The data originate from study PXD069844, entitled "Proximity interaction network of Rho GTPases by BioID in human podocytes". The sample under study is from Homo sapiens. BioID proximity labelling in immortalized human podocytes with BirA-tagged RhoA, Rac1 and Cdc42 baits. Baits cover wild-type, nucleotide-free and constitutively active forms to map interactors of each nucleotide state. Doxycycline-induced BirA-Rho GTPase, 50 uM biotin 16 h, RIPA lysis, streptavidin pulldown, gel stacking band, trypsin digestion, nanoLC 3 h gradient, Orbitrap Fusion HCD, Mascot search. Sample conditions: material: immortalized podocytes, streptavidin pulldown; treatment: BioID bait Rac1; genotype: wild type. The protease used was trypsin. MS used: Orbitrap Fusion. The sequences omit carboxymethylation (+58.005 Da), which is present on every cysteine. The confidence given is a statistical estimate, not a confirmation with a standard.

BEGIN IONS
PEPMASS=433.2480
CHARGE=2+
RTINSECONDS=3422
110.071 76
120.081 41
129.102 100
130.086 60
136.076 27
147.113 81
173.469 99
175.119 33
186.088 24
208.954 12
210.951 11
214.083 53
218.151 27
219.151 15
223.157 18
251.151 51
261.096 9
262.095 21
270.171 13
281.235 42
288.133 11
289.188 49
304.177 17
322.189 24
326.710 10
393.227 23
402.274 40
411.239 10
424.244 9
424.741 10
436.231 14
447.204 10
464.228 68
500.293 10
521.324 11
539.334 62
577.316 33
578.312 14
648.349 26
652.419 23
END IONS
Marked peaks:
m/z 110.071: immonium H
m/z 129.102: y1-H2O
m/z 130.086: y1-NH3
m/z 147.113: y1
m/z 186.088: a2
m/z 214.083: b2
m/z 218.151: y2
m/z 223.157: internal LH-CO
m/z 251.151: internal LH
m/z 270.171: y5(2+)
m/z 289.188: y3
m/z 322.189: internal ALH
m/z 326.710: y6(2+)
m/z 393.227: internal HLAA
m/z 402.274: y4
m/z 424.244: precursor-H2O(2+)
m/z 424.741: precursor-NH3(2+)
m/z 436.231: a4
m/z 447.204: b4-NH3
m/z 464.228: b4
m/z 539.334: y5
m/z 577.316: b5
m/z 648.349: b6
m/z 652.419: y6
Likeliest peptide: [+27.9949]-NALHLAAK, 85%
Modified residues: formylation on the N-terminus | Calculated monoisotopic mass: 864.4818 Da | Matched intensity: 70% | Bond coverage: 6 of 7 | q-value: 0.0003 | Neutral mass: 864.481 Da | Order taken from the database: N1-A2